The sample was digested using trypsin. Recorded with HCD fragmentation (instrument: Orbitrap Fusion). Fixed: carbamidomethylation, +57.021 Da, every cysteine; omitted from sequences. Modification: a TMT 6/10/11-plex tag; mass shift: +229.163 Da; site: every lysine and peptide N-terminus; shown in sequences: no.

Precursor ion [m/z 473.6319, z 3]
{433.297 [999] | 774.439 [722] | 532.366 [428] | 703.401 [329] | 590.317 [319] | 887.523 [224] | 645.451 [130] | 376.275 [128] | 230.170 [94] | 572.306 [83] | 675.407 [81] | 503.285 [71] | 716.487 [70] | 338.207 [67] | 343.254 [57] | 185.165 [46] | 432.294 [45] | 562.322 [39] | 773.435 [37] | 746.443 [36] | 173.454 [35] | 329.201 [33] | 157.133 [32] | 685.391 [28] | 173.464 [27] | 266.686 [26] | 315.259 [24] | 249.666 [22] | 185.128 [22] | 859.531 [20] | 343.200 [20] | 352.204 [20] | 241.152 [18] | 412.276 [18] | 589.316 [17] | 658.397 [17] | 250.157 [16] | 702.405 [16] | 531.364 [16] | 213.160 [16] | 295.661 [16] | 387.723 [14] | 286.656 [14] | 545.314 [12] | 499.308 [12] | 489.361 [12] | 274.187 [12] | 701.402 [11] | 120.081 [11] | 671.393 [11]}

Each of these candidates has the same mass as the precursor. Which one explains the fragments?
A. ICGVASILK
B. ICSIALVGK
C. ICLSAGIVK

Choice B, ICSIALVGK. The counts of b and y ions that match are 4 for A, 12 for B and 7 for C.

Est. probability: 99%
Labelled peaks: 157.133: IA-CO internal, 185.128: IA internal, 185.165: LV-CO internal, 213.160: LV internal, 230.170: intact tag, 266.686: y_3++, 315.259: a_1+, 343.254: b_1+, 376.275: y_1+, 433.297: y_2+, 503.285: b_2+, 532.366: y_3+, 562.322: a_3+, 572.306: b_3-H2O+, 590.317: b_3+, 645.451: y_4+, 675.407: a_4+, 685.391: b_4-H2O+, 703.401: b_4+, 716.487: y_5+, 746.443: a_5+, 774.439: b_5+, 859.531: a_6+, 887.523: b_6+